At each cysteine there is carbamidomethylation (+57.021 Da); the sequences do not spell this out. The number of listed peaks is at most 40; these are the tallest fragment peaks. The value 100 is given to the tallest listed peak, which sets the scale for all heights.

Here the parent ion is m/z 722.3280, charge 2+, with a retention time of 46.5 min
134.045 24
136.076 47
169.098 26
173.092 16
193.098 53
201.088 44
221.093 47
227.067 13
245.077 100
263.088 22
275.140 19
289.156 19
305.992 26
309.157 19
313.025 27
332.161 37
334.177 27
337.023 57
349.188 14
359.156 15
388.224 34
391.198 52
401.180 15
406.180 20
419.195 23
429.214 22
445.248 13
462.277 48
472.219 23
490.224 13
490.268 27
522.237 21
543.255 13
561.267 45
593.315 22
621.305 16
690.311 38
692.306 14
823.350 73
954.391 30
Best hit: GYLGVMPAYSAAED
Match confidence: secure
PTMs: none
Molecular formula: C64H94N14O22S
Calculated monoisotopic mass: 1442.6388 Da
Precursor error: +1.8 ppm
Organism: Homo sapiens
Precursor neutral mass: 1442.641 Da
Fragment annotation: 134.045 = y1+, 136.076 = Imm-Y, 169.098 = PA internal, 173.092 = AE-CO internal, 193.098 = a2+, 201.088 = AE internal, 221.093 = b2+, 245.077 = y2-H2O+, 263.088 = y2+, 332.161 = PAY internal, 334.177 = b3+, 359.156 = SAAE internal, 391.198 = b4+, 419.195 = PAYS internal, 490.268 = b5+, 561.267 = PAYSAA internal, 593.315 = a6+, 621.305 = b6+, 823.350 = y8+, 954.391 = y9+

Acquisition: The sample material stems from Homo sapiens. Frag. method: HCD.